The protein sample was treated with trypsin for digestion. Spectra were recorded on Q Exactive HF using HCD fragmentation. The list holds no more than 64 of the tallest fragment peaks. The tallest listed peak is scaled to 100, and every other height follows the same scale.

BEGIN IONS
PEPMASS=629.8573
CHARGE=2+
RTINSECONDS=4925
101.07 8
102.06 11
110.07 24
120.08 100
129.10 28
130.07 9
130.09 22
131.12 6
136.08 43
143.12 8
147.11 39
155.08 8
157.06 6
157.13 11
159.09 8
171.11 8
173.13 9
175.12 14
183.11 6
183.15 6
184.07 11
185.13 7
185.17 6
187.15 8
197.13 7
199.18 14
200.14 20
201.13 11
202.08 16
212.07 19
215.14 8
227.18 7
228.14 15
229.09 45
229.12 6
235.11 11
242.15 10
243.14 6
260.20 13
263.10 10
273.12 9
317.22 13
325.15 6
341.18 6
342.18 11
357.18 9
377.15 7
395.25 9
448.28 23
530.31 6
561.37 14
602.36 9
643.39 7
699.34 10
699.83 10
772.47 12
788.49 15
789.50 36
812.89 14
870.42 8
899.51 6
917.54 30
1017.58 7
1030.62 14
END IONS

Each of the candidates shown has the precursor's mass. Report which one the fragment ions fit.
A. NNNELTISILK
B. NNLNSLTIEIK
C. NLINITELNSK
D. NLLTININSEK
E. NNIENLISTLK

Candidate E.

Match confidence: 99%
Ion assignments:
102.06: Imm-E
129.10: y1-H2O
130.09: y1-NH3
147.11: y1
212.07: b2-NH3
229.09: b2
260.20: y2
325.15: b3-NH3
342.18: b3
357.18: internal-NIE
448.28: y4
561.37: y5
788.49: y7
899.51: y8-H2O
917.54: y8
1030.62: y9